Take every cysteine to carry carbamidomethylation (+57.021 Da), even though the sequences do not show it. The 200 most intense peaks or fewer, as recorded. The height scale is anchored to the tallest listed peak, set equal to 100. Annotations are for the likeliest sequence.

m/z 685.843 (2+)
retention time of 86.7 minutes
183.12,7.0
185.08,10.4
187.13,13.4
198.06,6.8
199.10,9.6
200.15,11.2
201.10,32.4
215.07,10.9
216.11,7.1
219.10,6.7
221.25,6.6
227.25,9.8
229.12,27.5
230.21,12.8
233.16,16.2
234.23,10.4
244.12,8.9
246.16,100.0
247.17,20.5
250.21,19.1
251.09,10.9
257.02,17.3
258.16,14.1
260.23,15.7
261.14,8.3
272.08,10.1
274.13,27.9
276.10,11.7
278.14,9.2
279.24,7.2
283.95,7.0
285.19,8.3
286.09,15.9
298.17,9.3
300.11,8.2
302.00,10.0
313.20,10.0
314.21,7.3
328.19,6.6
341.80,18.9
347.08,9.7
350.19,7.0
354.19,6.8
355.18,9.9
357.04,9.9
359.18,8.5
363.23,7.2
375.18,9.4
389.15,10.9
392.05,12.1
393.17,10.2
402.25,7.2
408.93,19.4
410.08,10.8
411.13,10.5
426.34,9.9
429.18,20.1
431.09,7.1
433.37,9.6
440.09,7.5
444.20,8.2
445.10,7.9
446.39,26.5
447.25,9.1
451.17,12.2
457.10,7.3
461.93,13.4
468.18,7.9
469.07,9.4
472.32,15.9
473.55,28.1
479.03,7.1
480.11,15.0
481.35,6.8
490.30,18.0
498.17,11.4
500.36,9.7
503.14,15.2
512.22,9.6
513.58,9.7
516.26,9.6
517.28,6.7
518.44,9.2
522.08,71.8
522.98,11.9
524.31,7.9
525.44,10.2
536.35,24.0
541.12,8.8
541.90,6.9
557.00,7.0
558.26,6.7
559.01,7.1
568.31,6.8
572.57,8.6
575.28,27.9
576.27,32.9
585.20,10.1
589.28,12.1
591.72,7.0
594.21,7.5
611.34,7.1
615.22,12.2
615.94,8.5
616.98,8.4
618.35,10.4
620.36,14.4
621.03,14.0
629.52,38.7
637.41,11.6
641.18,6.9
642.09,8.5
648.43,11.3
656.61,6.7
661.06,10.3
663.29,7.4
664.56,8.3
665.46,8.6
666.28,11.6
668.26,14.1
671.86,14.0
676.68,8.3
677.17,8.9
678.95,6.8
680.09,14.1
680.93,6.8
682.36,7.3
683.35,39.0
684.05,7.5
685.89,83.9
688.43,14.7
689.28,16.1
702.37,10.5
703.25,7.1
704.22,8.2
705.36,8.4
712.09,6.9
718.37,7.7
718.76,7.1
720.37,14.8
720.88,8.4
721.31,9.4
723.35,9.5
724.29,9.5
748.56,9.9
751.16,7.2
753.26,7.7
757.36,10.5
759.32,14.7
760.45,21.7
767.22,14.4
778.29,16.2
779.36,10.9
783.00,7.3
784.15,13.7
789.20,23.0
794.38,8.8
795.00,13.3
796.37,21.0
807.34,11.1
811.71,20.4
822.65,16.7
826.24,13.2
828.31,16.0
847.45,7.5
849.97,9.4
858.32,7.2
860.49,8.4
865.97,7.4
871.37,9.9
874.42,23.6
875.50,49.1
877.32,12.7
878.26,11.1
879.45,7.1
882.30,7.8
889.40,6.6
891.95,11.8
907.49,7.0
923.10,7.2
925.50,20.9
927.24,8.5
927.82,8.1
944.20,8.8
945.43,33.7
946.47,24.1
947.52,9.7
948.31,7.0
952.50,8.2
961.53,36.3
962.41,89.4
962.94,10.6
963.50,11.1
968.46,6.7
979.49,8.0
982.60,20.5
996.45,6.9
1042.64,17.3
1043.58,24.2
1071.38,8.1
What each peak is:
246.16,a2
683.35,y5
629.52,y10²⁺
274.13,b2
575.28,b5
536.35,y4
925.50,y7
982.60,y8
429.18,b4-NH3
276.10,y2
389.15,b3
907.49,y7-H2O
558.26,b5-NH3
Candidate: LCN[Deamidated]GEIFFITR
Estimated probability: 99%
Monoisotopic mass: 1369.6700 Da | Share of listed intensity explained: 13% | Protein's organism: Mus musculus | Observed mass: 1369.671 Da | Residues whose order the peaks leave open: F8-I9, T10-R11

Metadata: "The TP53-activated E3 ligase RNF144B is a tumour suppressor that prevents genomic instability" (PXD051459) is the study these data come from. Species: Mus musculus. Experimental condition: material: oncogene-expressing (E1A, HRas G12V) mouse embryonic fibroblasts; genotype: control shRNA (Renilla); medium: DMEM with 10% FBS. The sample was digested using trypsin. Setup: Orbitrap Eclipse, HCD. Low-resolution MS/MS; allow 0.5 m/z on fragment masses.